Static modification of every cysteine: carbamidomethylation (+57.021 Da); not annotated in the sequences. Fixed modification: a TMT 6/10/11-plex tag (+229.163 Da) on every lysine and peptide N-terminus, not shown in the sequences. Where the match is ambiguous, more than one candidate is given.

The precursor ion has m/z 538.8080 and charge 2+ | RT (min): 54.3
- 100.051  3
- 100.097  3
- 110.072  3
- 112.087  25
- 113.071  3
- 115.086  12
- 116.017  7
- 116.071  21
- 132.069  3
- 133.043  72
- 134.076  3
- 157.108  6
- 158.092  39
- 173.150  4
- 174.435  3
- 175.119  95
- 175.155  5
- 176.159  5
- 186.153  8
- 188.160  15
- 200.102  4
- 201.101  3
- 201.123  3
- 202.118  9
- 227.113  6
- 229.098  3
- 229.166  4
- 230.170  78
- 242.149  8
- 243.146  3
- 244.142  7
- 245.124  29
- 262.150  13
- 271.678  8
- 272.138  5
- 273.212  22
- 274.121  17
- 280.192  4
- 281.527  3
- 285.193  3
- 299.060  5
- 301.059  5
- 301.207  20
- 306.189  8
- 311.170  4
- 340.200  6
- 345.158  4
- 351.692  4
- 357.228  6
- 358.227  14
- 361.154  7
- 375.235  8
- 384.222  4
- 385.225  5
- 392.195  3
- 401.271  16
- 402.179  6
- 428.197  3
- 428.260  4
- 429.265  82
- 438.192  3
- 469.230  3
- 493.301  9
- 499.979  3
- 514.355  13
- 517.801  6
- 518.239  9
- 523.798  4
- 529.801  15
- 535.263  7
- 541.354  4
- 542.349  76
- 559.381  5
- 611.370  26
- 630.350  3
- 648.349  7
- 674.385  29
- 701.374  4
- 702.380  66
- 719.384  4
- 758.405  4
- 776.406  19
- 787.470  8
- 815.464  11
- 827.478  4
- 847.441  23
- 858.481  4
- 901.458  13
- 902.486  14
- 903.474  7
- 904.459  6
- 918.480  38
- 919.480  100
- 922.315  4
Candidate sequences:
1. AGALCLSR | very strong, 99%
Modified residues: only the fixed ones | Monoisotopic mass: 1075.6011 Da | Precursor mass error: +0.3 ppm | Protein: Alpha-2-macroglobulin (A2M, Q7SIH1) | Location: 769-776 | Neutral mass: 1075.601 Da | Residues whose order the peaks leave open: none
Peak labels:
y1 175.119
b3 429.265
intact tag 230.170
b4 542.349
Imm-C(cam) 133.043
b5 702.380
y1-NH3 158.092
a5 674.385
y2-NH3 245.124
Imm-R-NH3 112.087
a1 273.212
b1 301.207
y7 776.406
internal LC 274.121
a3 401.271
p-H2O^2+ 529.801
b2 358.227
b7 902.486
y2 262.150
a4 514.355
b6 815.464
y4-NH3 518.239
a6 787.470
internal GAL 242.149
y3 375.235
y2-H2O 244.142
y4 535.263
internal CLS 361.154
y5 648.349
y1-H2O 157.108
y3-H2O 357.228
internal GALC 402.179
internal ALC 345.158
y6-H2O 701.374
y6 719.384
internal LS 201.123

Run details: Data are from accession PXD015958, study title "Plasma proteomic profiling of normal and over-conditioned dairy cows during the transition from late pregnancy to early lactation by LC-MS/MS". The sample was prepared from Bos taurus. Protein cleavage by trypsin. The mass spectrometer used for acquisition was Q Exactive Plus.